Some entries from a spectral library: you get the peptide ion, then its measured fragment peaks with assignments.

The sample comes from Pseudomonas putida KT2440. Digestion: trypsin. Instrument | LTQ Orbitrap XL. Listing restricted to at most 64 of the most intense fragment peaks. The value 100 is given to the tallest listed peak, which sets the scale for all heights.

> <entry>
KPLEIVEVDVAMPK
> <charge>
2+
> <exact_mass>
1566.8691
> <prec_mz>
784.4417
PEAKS
129.102 ... 17 (y1-18)
147.113 ... 8 (y1)
183.149 ... 8 (internal-PL-28)
211.144 ... 9 (internal-PL)
226.155 ... 24 (b2)
244.165 ... 100 (y2)
321.229 ... 5 (b3-18)
340.186 ... 10 (internal-PLE)
375.204 ... 8 (y3)
545.312 ... 5 (y5)
728.844 ... 3
775.429 ... 9 (parent-18^2)
775.929 ... 15 (parent-17^2)
888.445 ... 5 (y8)
987.519 ... 16 (y9)
1023.570 ... 12 (b9)
1100.603 ... 5 (y10)
1122.647 ... 4 (b10)
1193.677 ... 20 (b11)
1229.637 ... 5 (y11)
1324.721 ... 17 (b12)
1342.746 ... 5 (y12)
1439.773 ... 2 (y13)
1440.805 ... 2
Estimated confidence: 99%